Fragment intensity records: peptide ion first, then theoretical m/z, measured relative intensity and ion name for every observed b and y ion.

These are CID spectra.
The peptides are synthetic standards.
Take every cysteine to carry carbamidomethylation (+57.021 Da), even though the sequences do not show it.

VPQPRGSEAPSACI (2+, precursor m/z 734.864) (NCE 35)
  292.133 / 0.150 [y2]
  325.187 / 0.030 [b3]
  363.170 / 0.030 [y3]
  547.254 / 0.660 [y5]
  553.783 / 0.010 [b11²⁺]
  572.774 / 0.020 [y11²⁺]
  578.341 / 0.020 [b5]
  589.302 / 0.130 [b12²⁺]
  618.292 / 0.170 [y6]
  635.362 / 0.020 [b6]
  636.804 / 0.050 [y12²⁺]
  669.317 / 0.550 [b13²⁺]
  685.330 / 0.570 [y13²⁺]
  722.394 / 0.020 [b7]
  851.437 / 0.210 [b8]
  891.388 / 0.010 [y9]
  922.474 / 1.000 [b9]
  1019.527 / 0.030 [b10]
  1106.559 / 0.070 [b11]
  1144.542 / 0.320 [y11]
  1177.596 / 0.400 [b12]
  1272.600 / 0.050 [y12]

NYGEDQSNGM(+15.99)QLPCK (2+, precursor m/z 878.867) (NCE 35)
  278.114 / 0.030 [b2]
  307.143 / 0.050 [y2]
  335.135 / 0.020 [b3]
  404.196 / 1.000 [y3]
  464.178 / 0.040 [b4]
  517.280 / 0.130 [y4]
  579.205 / 0.080 [b5]
  645.339 / 0.080 [y5]
  647.282 / 0.020 [y11²⁺]
  707.263 / 0.080 [b6]
  711.803 / 0.020 [y12²⁺]
  740.314 / 0.280 [y13²⁺]
  792.374 / 0.030 [y6]
  794.295 / 0.080 [b7]
  821.845 / 0.150 [y14²⁺]
  849.396 / 0.170 [y7]
  908.338 / 0.050 [b8]
  963.439 / 0.180 [y8]
  1050.471 / 0.260 [y9]
  1112.395 / 0.030 [b10]
  1178.529 / 0.160 [y10]
  1240.453 / 0.080 [b11]
  1293.556 / 0.210 [y11]
  1353.538 / 0.770 [b12]
  1422.599 / 0.030 [y12]
  1479.620 / 0.110 [y13]
  1610.621 / 0.040 [b14]

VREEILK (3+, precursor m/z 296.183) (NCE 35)
  130.602 / 0.122 [y2²⁺]
  147.113 / 0.207 [y1]
  187.144 / 0.244 [y3²⁺]
  193.113 / 0.049 [b3²⁺]
  251.665 / 0.049 [y4²⁺]
  256.177 / 0.207 [b2]
  257.635 / 0.415 [b4²⁺]
  260.197 / 1.000 [y2]
  314.177 / 0.134 [b5²⁺]
  316.187 / 0.073 [y5²⁺]
  370.719 / 0.037 [b6²⁺]
  373.281 / 0.427 [y3]
  385.219 / 0.402 [b3]
  394.237 / 0.817 [y6²⁺]
  502.324 / 0.024 [y4]
  514.262 / 0.402 [b4]
  627.346 / 0.024 [b5]